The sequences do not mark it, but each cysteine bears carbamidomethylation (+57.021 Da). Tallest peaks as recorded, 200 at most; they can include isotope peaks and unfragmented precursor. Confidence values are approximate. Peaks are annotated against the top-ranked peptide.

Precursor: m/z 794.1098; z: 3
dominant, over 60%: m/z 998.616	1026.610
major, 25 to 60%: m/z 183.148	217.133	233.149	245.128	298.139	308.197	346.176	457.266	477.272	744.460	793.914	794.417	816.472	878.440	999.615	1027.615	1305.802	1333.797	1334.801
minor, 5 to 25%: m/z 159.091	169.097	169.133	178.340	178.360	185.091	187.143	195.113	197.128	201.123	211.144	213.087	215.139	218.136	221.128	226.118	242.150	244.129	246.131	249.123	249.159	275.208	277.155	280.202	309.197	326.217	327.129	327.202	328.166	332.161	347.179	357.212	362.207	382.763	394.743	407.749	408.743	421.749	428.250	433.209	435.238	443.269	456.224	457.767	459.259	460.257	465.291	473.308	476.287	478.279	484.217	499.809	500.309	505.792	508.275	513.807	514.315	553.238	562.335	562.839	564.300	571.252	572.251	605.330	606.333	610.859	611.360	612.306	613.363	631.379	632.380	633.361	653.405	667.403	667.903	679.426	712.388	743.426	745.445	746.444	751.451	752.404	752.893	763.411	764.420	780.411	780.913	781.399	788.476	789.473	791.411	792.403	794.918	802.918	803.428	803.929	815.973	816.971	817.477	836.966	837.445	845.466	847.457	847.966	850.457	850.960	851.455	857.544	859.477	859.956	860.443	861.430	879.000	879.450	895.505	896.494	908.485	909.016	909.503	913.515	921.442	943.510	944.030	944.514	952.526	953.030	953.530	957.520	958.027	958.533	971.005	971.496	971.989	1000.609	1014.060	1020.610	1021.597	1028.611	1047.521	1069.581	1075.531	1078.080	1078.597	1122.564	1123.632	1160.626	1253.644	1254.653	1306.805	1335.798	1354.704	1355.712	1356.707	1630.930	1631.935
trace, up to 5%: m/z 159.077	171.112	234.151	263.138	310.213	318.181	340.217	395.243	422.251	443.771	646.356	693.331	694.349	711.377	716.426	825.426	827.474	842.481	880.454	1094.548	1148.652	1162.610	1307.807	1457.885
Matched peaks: [(159.091, "imm. W"), (215.139, "y2-H2O"), (233.149, "y2"), (234.151, "y2 iso1"), (298.139, "int. PAE"), (308.197, "int. PLP"), (309.197, "int. PLP iso1"), (327.202, "int. KPT"), (328.166, "int. PFT-H2O"), (332.161, "int. YAP"), (346.176, "int. PFT"), (347.179, "int. PFT iso1"), (362.207, "y3-H2O"), (408.743, "b7++"), (433.209, "int. SPFT"), (457.266, "b8++"), (457.767, "b8++ iso1"), (459.259, "y4-H2O"), (465.291, "b4-H2O"), (476.287, "int. PPLPA"), (477.272, "y4"), (478.279, "y4 iso1"), (484.217, "int. PAEW"), (508.275, "int. PLPAE"), (513.807, "b9++"), (562.335, "b10++"), (562.839, "b10++ iso1"), (564.300, "y5"), (571.252, "int. PAEWS"), (572.251, "int. PAEWS iso1"), (605.330, "int. PPLPAE"), (606.333, "int. PPLPAE iso1"), (610.859, "b11++"), (611.360, "b11++ iso1"), (667.403, "b12++"), (667.903, "b12++ iso1"), (745.445, "b6"), (746.444, "b6 iso1"), (751.451, "b14++"), (788.476, "a7"), (789.473, "a7 iso1"), (815.973, "b15++"), (816.472, "b7"), (817.477, "b7 iso1"), (895.505, "b8-H2O"), (896.494, "b8-NH3"), (909.016, "b16++"), (913.515, "b8"), (943.510, "b17-H2O++"), (952.526, "b17++"), (953.030, "b17++ iso1"), (953.530, "b17++ iso2"), (998.616, "a9"), (999.615, "a9 iso1"), (1026.610, "b9"), (1027.615, "b9 iso1"), (1028.611, "b9 iso2"), (1047.521, "y9"), (1305.802, "a12"), (1306.805, "a12 iso1"), (1307.807, "a12 iso2"), (1333.797, "b12"), (1334.801, "b12 iso1"), (1335.798, "b12 iso2"), (1354.704, "y12"), (1355.712, "y12 iso1"), (1356.707, "y12 iso2"), (1630.930, "b15"), (1631.935, "b15 iso1")]
Candidates: {"RKPTVYAPLPPLPAEWSPFTL": "99%"}
Mods: none
Chemical formula: C116H174N26O28
Matched intensity: 49%
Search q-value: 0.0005
Specificity: one end was not made by the enzyme
Residues whose order the peaks leave open: R1-Y6, P13-A14, P18-F19, T20-L21

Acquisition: The sample originates from Arabidopsis thaliana. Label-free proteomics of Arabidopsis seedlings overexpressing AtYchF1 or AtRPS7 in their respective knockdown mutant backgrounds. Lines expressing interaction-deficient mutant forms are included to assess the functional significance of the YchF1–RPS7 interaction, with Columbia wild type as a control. Conditions of this sample: material: whole seedlings; time: 11 days old. The proteins underwent trypsin digestion. Precursors were fragmented using HCD; instrument: Orbitrap Fusion Lumos.